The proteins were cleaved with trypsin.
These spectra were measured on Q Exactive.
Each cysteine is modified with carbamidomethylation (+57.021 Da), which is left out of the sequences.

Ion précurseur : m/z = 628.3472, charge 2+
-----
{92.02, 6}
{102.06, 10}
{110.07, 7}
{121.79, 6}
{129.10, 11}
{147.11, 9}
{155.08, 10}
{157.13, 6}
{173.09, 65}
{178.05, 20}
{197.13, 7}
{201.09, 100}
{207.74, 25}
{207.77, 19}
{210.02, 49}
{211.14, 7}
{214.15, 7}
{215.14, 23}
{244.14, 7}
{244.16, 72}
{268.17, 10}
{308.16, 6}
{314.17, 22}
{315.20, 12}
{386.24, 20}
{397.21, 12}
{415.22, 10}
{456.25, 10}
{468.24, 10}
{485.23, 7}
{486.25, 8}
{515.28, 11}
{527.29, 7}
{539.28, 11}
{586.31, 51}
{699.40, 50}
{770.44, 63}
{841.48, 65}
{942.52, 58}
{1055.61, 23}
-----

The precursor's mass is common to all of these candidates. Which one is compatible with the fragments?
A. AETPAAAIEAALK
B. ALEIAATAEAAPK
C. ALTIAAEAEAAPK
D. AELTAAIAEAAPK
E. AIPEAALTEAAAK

AELTAAIAEAAPK (D).

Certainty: confident
Peak assignments: y_1+ 147.11; y_2+ 244.16; y_3+ 315.20; y_4+ 386.24; y_5+ 515.28; y_6+ 586.31; y_7+ 699.40; y_8+ 770.44; y_9+ 841.48; y_10+ 942.52; y_11+ 1055.61; b_2+ 201.09; b_3+ 314.17; b_4+ 415.22; b_5+ 486.25; y_1-H2O+ 129.10; b_4-H2O+ 397.21; b_5-H2O+ 468.24; b_6-H2O+ 539.28; a_2+ 173.09; int LT-H2O 197.13; int LT 215.14; immonium E 102.06